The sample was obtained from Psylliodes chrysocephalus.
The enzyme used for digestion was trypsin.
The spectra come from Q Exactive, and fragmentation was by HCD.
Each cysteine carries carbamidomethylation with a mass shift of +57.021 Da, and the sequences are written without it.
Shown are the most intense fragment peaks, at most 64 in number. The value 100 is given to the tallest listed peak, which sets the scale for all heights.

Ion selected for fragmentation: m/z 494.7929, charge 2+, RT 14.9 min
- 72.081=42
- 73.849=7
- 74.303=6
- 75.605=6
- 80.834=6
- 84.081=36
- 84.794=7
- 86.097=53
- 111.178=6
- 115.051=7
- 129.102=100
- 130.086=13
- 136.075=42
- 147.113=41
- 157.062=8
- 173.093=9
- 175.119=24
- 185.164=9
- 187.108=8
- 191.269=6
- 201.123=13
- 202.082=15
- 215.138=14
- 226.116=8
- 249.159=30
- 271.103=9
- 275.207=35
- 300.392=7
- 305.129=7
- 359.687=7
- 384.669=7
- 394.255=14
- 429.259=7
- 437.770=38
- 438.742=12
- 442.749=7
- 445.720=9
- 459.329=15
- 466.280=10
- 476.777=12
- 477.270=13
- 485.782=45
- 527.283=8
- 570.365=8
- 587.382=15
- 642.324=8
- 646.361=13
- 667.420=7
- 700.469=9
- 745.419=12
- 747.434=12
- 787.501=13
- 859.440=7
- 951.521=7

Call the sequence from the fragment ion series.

The precursor has m/z 494.7929 and charge 2+, which gives a neutral mass of 987.571 Da.

Here is the y series, read from the C-terminus and starting from water plus a proton (19.018):
y1 147.113: +128.095 = K
y2 275.207: +128.094 = K
y4 459.329: +184.122 = a gap consistent with A + L/I
y5 587.382: +128.053 = Q
y6 700.469: +113.087 = L/I
y7 787.501: +87.032 = S
Last y -> MH+ (whole peptide): 201.08 = a gap consistent with N + S

b series read N-terminus first; origin at a proton (1.007):
b 115.051: +114.044 = tentatively N, or G + G
b 202.082: +87.031 = S

From these steps alone: <114.044>SSLQ<184.122>KK. I and L are not distinguished.

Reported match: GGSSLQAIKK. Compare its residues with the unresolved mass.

114.044: GG, 114.043 by calculation
184.122: AI, 184.121 by calculation
The whole peptide comes to 987.571 Da, against 987.571 measured.

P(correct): 99%
Peak identities: 84.081 is imm. K-NH3, 86.097 is imm. L/I, 115.051 is b2+, 129.102 is y1-H2O+, 130.086 is y1-NH3+, 147.113 is y1+, 202.082 is b3+, 271.103 is b4-H2O+, 275.207 is y2+, 394.255 is y7++, 429.259 is y8-NH3++, 437.770 is y8++, 459.329 is y4+, 466.280 is y9++, 485.782 is precursor-H2O++, 570.365 is y5-NH3+, 587.382 is y5+, 700.469 is y6+, 787.501 is y7+